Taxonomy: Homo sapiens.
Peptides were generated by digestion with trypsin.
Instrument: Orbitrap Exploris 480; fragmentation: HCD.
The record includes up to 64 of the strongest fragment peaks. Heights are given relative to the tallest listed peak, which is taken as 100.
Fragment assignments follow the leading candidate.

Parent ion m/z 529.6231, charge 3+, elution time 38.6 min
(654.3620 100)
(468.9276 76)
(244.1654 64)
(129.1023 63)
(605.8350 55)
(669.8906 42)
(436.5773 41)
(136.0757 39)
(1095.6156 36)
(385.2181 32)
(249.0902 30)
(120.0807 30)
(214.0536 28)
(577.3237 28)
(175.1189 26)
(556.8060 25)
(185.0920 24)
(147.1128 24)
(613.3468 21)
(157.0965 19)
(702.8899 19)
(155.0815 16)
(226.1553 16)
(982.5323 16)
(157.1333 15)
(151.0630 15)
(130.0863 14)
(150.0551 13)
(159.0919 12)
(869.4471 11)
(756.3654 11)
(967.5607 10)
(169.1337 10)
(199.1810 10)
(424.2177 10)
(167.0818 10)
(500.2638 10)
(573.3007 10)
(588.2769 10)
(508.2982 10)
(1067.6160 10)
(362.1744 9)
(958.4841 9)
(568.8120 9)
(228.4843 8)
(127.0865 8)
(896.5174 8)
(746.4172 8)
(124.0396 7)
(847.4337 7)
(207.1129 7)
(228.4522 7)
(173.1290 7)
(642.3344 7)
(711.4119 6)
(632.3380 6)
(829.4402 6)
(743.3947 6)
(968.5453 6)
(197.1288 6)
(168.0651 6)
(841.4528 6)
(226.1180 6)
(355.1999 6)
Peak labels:
m/z 244.1654: y2
m/z 129.1023: y1-H2O
m/z 669.8906: y12++
m/z 249.0902: b2
m/z 556.8060: y10++
m/z 185.0920: b2-CH4SO
m/z 147.1128: y1
m/z 613.3468: y11++
m/z 226.1553: y2-H2O
m/z 130.0863: y1-NH3
m/z 500.2638: y9++
m/z 362.1744: b3
m/z 355.1999: y3-NH3
Possible identities: {"TM[+15.9949]LLLSRSPEAQPK": 0.99}
Mods: oxidation on M2; Molecular formula: C68H119N19O22S; Precursor error: -1.5 ppm; Matched intensity: 28%; Cleavages seen: 6 of 13; Source protein: Double-stranded RNA-specific adenosine deaminase (ADAR, P55265); Order taken from the database: T1-M2, S6-Q12